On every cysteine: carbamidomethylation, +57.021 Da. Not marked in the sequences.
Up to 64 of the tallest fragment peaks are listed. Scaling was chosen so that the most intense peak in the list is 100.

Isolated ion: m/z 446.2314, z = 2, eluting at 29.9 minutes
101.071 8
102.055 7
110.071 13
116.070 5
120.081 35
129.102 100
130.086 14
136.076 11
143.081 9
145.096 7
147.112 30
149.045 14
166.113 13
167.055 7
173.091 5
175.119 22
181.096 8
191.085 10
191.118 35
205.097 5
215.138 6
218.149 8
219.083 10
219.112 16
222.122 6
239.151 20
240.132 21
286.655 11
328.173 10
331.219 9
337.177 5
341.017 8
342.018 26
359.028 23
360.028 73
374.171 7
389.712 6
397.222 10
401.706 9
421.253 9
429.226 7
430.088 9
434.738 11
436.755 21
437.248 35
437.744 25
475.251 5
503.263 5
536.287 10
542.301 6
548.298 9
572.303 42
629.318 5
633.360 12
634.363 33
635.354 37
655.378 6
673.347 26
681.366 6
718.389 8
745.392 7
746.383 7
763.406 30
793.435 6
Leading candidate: AFTPSSGPK
Assignment confidence: confident
Modified residues: none
Calculated monoisotopic mass: 890.4498 Da
Mass error: -1.7 ppm
Explained intensity: 33%
Order not shown by the fragments: A1-F2, S5-P8
Fragment ions:
101.071 8 n/a
102.055 7 n/a
110.071 13 n/a
116.070 5 n/a
120.081 35 imm. F
129.102 100 y(1)-18
130.086 14 y(1)-17
136.076 11 n/a
143.081 9 n/a
145.096 7 n/a
147.112 30 y(1)
149.045 14 n/a
166.113 13 n/a
167.055 7 n/a
173.091 5 n/a
175.119 22 n/a
181.096 8 n/a
191.085 10 n/a
191.118 35 a(2)
205.097 5 n/a
215.138 6 n/a
218.149 8 n/a
219.083 10 n/a
219.112 16 b(2)
222.122 6 n/a
239.151 20 n/a
240.132 21 n/a
286.655 11 y(6)^2+
328.173 10 y(7)-18^2+
331.219 9 n/a
337.177 5 y(7)^2+
341.017 8 n/a
342.018 26 n/a
359.028 23 n/a
360.028 73 n/a
374.171 7 n/a
389.712 6 n/a
397.222 10 n/a
401.706 9 y(8)-18^2+
421.253 9 n/a
429.226 7 n/a
430.088 9 n/a
434.738 11 n/a
436.755 21 n/a
437.248 35 n/a
437.744 25 n/a
475.251 5 y(5)
503.263 5 n/a
536.287 10 n/a
542.301 6 n/a
548.298 9 n/a
572.303 42 y(6)
629.318 5 n/a
633.360 12 n/a
634.363 33 n/a
635.354 37 n/a
655.378 6 n/a
673.347 26 y(7)
681.366 6 n/a
718.389 8 n/a
745.392 7 n/a
746.383 7 n/a
763.406 30 n/a
793.435 6 n/a

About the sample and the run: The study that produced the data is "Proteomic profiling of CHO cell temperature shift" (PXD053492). The sample was taken from Cricetulus griseus. Sample conditions: strain: CHO-K1 (monoclonal antibody producing); material: cells; medium: SFM-II; treatment: 37 °C (no shift). Enzyme: trypsin. Spectra were recorded on Orbitrap Eclipse using HCD fragmentation.